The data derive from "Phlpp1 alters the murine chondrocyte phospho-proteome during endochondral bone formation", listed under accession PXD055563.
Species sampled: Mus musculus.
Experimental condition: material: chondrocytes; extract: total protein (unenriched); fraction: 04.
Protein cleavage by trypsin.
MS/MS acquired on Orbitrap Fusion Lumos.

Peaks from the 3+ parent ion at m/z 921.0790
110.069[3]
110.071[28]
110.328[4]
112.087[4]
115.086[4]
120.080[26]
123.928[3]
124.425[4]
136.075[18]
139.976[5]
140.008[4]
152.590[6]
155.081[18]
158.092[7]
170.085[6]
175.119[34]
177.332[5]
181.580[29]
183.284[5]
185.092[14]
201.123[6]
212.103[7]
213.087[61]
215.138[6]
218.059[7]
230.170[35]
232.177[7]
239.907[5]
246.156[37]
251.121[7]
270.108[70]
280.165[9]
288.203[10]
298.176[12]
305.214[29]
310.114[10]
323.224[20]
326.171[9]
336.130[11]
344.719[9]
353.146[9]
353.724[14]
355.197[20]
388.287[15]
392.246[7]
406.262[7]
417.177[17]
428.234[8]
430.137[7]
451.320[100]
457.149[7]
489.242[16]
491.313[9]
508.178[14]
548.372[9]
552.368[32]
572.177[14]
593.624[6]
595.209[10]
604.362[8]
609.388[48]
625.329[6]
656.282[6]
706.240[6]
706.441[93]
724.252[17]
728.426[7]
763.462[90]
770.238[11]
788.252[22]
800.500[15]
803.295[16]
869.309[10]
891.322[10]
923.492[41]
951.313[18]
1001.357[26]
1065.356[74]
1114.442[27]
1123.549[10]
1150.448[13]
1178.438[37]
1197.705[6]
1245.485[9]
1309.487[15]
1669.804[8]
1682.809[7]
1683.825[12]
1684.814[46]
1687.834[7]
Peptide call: DM(ox)HGDSEYNIMFGPDIC(cam)GPGTK(tmtpro), likely, 65%; else DMH(ox)GDSEYNIMFGPDIC(cam)GPGTK(tmtpro), unlikely, 30%
From protein: Calreticulin (Calr, P14211)
Assigned peaks, taking the likeliest candidate: imm H = 110.071, imm F = 120.080, imm Y = 136.075, GP internal = 155.081, PD-CO internal = 185.092, GPG internal = 212.103, PD internal = 213.087, C(cam)G internal = 218.059, GPD internal = 270.108, whole tag = 305.214, HGD internal = 310.114, PDI internal = 326.171, b3-CH4SO = 336.130, y4-H2O++ = 344.719, y4++ = 353.724, FGPD internal = 417.177, y1 = 451.320, b4 = 457.149, b5-CH4SO = 508.178, y2 = 552.368, b5 = 572.177, b6-CH4SO = 595.209, y3 = 609.388, y4 = 706.441, b7-CH4SO = 724.252, y5 = 763.462, b7-H2O = 770.238, b7 = 788.252, y6 = 923.492, b8 = 951.313, b9-CH4SO = 1001.357, b9 = 1065.356, b10-CH4SO = 1114.442, a10 = 1150.448, b10 = 1178.438, b11-CH4SO = 1245.485, b11 = 1309.487